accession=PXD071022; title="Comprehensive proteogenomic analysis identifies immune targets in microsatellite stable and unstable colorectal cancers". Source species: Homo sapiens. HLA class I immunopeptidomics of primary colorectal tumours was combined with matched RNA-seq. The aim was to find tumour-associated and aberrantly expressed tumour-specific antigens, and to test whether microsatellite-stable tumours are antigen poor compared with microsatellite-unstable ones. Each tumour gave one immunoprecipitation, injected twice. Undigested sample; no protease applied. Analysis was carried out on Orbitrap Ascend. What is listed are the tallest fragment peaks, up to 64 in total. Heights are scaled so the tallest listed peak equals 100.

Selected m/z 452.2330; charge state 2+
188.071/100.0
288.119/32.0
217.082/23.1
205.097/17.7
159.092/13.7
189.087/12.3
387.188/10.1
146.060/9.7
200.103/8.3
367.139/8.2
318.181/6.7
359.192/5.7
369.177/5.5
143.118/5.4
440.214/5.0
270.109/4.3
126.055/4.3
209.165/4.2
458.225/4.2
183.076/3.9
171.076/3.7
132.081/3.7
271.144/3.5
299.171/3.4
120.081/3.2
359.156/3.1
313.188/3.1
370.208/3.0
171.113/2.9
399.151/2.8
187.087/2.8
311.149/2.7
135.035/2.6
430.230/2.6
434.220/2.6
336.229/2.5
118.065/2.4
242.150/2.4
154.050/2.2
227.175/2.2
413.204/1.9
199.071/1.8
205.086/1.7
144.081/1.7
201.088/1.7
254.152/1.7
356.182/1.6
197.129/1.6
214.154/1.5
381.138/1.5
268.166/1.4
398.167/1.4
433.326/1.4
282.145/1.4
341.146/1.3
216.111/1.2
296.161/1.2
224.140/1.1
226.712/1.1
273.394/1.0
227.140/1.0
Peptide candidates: {"SEAVAQLW": 0.99}
Explained intensity: 43% | Bond coverage: 6 of 7 | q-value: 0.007 | Measured neutral mass: 902.451 Da | Order not fixed by the main ion series: S1-E2
Interpreted peaks:
159.092 → immonium W
187.087 → y1-H2O
189.087 → a2
199.071 → b2-H2O
205.097 → y1
217.082 → b2
242.150 → internal-AVA
270.109 → b3-H2O
288.119 → b3
299.171 → internal-VAQ
313.188 → internal-AQL
318.181 → y2
359.192 → a4
369.177 → b4-H2O
370.208 → internal-AVAQ
387.188 → b4
430.230 → a5
440.214 → b5-H2O
458.225 → b5